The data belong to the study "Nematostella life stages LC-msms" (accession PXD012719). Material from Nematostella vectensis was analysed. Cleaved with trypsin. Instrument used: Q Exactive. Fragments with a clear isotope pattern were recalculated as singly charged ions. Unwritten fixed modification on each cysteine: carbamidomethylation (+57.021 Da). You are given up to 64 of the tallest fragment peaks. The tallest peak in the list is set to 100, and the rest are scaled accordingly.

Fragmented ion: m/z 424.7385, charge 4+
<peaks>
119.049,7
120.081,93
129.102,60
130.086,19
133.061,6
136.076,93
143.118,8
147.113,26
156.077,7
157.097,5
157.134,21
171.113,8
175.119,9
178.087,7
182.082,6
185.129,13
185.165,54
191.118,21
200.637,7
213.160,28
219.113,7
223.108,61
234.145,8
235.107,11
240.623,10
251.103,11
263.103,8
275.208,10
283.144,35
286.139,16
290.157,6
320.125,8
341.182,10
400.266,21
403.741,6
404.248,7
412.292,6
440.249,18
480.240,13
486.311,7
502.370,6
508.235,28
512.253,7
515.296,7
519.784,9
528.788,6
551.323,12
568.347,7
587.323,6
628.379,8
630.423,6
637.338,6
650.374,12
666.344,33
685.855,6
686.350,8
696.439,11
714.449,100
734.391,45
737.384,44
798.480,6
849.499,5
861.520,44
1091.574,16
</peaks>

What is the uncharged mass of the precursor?
M = (m/z − 1.00728) × 4 = 1694.925 Da.

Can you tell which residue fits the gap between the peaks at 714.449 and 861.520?
For a gap of 147.071, the match is phenylalanine (F), with residue mass 147.068.

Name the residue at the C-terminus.
K, lysine.

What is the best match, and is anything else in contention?
IVLGDSSYFPDKVKK
Reliability: 0.99
Close rivals: nothing close

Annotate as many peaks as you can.
| m/z | ion |
|---|---|
| 120.081 | imm F |
| 129.102 | y1-H2O |
| 130.086 | y1-NH3 |
| 136.076 | imm Y |
| 143.118 | int. LG-CO |
| 147.113 | y1 |
| 171.113 | int. LG |
| 185.165 | a2 |
| 213.160 | b2 |
| 223.108 | int. SY-CO |
| 251.103 | int. SY |
| 275.208 | y2 |
| 286.139 | int. LGD |
| 341.182 | int. PDK |
| 440.249 | int. PDKV |
| 502.370 | y4 |
| 568.347 | int. PDKVK |
| 685.855 | y12++ |
| 686.350 | y12++ 13C |
| 696.439 | y6-H2O |
| 714.449 | y6 |
| 861.520 | y7 |

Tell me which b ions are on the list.
b2.

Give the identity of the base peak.
m/z 714.449 corresponds to y6, i.e. the last 6 residues (PDKVKK), charge 1+.

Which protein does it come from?
Rab GDP dissociation inhibitor (NEMVEDRAFT_v1g163393, A7RW44), residues 283 to 297.

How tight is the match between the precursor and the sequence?
The calculated value is m/z 424.7384, and the resulting error is +0.3 ppm.